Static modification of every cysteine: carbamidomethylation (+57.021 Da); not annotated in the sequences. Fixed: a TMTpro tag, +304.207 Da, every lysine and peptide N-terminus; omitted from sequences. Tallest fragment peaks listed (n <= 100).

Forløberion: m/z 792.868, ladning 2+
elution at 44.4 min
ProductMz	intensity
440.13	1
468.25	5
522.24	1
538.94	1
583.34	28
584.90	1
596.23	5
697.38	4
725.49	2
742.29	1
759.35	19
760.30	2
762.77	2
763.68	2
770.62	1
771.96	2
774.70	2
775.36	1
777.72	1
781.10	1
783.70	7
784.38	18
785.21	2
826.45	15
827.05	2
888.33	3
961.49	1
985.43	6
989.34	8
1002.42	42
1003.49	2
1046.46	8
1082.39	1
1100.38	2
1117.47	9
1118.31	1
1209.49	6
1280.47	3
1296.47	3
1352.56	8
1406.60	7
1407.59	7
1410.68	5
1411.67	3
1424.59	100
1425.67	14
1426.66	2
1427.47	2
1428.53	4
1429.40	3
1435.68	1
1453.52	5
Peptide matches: {"YDNEYGYSNR": 0.99}
Modified residues: only the fixed ones; Molecular formula: C63[13C]7H98N16[15N]2O24; Intensity explained: 45%; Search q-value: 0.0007; Residues the ladder does not order: none
Peak identities: 596.23 [y5+], 759.35 [y6+], 888.33 [y7+], 1002.42 [y8+], 1117.47 [y9+], 468.25 [b1+], 583.34 [b2+], 697.38 [b3+], 826.45 [b4+], 989.34 [b5+], 1046.46 [b6+], 1209.49 [b7+], 1296.47 [b8+], 1410.68 [b9+], 985.43 [y8-NH3+], 760.30 [y6+ iso1], 1003.49 [y8+ iso1], 1118.31 [y9+ iso1], 1411.67 [b9+ iso1]

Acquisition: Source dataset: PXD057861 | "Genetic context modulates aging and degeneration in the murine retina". Taxonomy: Mus musculus. Sample conditions: material: retina; mixed conditions: nine mouse strains at 4, 12 and 18 months, both sexes, plus pooled carrier channel. Proteins were digested with trypsin. Fragmentation was carried out by CID, with Orbitrap Eclipse as the instrument. Fragment masses are of low resolution, good to about 0.5 m/z.